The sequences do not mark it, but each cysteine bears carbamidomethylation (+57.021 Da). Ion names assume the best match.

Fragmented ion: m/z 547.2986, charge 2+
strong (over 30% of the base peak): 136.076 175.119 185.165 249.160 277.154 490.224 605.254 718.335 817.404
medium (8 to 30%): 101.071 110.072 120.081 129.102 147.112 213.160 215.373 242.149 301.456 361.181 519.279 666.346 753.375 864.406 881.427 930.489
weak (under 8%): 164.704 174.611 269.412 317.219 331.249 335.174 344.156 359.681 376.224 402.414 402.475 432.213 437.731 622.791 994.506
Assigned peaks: 147.11 y1; 317.22 y3; 519.28 y5; 666.35 y6; 753.38 y7; 881.43 y8; 994.51 y9; 213.16 b2; 129.10 y1-H2O; 864.41 y8-NH3; 432.21 y8-H2O++; 185.17 a2; 101.07 imm(Q); 120.08 imm(F)
Call: VLQSFSDGLK
Confidence: high, 99%
PTMs: none
Chemical formula: C49H80N12O16
Theoretical neutral mass: 1092.5815 Da
Precursor mass error: +1.0 ppm
Share of listed intensity explained: 24%
Bonds covered: 7 of 9
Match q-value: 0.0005
Precursor neutral mass: 1092.583 Da
Order not shown by the fragments: S6-D7, G8-L9

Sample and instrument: The sample was prepared from Sus scrofa domesticus. Proteins were digested with trypsin. Fragmentation was carried out by HCD, with Q Exactive HF as the instrument.